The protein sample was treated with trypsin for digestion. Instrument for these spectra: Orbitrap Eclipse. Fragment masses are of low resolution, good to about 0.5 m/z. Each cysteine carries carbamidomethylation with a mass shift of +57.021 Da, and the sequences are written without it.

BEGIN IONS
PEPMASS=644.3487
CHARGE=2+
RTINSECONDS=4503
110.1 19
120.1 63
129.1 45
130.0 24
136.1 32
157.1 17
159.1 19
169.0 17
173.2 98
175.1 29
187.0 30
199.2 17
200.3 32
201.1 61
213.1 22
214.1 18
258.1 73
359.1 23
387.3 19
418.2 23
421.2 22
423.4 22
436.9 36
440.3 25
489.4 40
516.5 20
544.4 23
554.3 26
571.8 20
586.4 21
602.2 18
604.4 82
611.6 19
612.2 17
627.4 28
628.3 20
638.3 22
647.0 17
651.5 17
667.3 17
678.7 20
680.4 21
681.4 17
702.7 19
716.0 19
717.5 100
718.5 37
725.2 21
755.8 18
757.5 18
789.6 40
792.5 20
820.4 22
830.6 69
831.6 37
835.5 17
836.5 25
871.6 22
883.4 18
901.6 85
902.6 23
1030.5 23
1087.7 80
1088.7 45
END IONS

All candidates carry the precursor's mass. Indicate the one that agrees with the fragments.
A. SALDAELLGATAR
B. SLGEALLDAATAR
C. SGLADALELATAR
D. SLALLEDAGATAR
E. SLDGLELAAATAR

Choose B, SLGEALLDAATAR.

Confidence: 0.99
Labelled peaks: y7 at 717.5, a2 at 173.2, y9 at 901.6, y6 at 604.4, y11 at 1087.7, b3 at 258.1, y8 at 830.6, b2 at 201.1, y11 iso1 at 1088.7, y5 at 489.4, y7 iso1 at 718.5, y8 iso1 at 831.6, y1 at 175.1, b5-H2O at 440.3, y9 iso1 at 902.6, y10 at 1030.5, y4 at 418.2, y11^2 at 544.4, y6-H2O at 586.4, b4 at 387.3